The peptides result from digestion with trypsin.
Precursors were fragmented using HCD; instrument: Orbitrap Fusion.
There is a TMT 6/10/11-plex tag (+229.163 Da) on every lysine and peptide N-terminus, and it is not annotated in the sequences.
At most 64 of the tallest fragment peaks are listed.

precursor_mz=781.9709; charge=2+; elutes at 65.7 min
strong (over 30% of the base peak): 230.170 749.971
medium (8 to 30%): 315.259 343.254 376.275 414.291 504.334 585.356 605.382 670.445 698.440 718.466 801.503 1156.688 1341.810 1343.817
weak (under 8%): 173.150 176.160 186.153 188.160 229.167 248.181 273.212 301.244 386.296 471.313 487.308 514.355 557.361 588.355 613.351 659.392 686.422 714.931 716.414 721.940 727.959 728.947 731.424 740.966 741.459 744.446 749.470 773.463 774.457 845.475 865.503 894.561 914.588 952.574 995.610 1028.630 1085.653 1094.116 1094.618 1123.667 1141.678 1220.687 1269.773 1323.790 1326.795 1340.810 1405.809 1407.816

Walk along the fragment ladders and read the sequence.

A neutral mass of 1561.927 Da follows from the precursor at m/z 781.9709 with charge 2+.

y-ion ladder, read starting at the C-terminus, from H2O plus a proton (19.018):
y1 376.275: +357.257 = K(+229.16)
y2 504.334: +128.059 = Q
y3 605.382: +101.048 = T
y4 718.466: +113.084 = L/I
y5 865.503: +147.037 = M(+15.99)
y(n) 1220.687: +355.184 = an unresolved gap
End of the y ladder to MH+: 342.25 = L/I with the terminal +229.16

b fragments, read from the N-terminus, starting with one proton (1.007):
b1 343.254: +342.247 = L/I with the terminal +229.16
b2 414.291: +71.037 = A
b3 471.313: +57.022 = G
b4 585.356: +114.043 = N
b5 698.440: +113.084 = L/I
b6 845.475: +147.035 = M(+15.99)

The matching peptide is IAGNIM(ox)LTQK; 1561.927 Da is its calculated mass. Note that the steps do not separate L from I.

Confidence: 0.99
Peak identities: precursor-CH4SO 2+ (749.971), intact tag (230.170), a5 (670.445), b1 (343.254), b4 (585.356), a1 (315.259), y1 (376.275), y5-CH4SO (801.503), y9-CH4SO (1156.688), y3 (605.382), b5 (698.440), y2 (504.334), b2 (414.291), y4 (718.466), y8-CH4SO (1085.653), a4 (557.361), b7-CH4SO (894.561), b3 (471.313), y6-CH4SO (914.588), b8-CH4SO (995.610), b6 (845.475), a2 (386.296), y7-CH4SO (1028.630), b9-CH4SO (1123.667), y9 (1220.687), y3-NH3 (588.355), y2-NH3 (487.308), y5 (865.503), precursor-NH3 2+ (773.463)